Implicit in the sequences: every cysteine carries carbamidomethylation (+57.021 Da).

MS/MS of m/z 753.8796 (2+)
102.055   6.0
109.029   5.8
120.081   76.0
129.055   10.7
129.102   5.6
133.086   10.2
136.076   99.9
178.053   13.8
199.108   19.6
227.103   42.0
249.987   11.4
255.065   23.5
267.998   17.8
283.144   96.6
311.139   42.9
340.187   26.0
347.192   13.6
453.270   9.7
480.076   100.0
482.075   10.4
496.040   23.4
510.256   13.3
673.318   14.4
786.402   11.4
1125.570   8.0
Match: FYAPELLYYAEK (confidence 0.99)
Formula: C75H103N13O20
Share of listed intensity explained: 67%
Bond coverage: 5 of 11
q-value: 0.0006
Observed mass: 1505.745 Da
Peptide ends: one end was not made by the enzyme
Residues whose order the peaks leave open: F1-Y2, A3-L6, A10-K12
Explained peaks: 102.055 E immonium, 120.081 F immonium, 129.102 y1-H2O+, 136.076 Y immonium, 199.108 int PE-CO, 227.103 int PE, 283.144 a2+, 311.139 b2+, 340.187 int PEL, 347.192 y3+, 453.270 int PELL, 510.256 y4+, 673.318 y5+, 786.402 y6+

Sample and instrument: Source species: Rattus norvegicus. Experimental condition: method: nanoLC-MS/MS, data-dependent acquisition, label-free. The protease used was trypsin.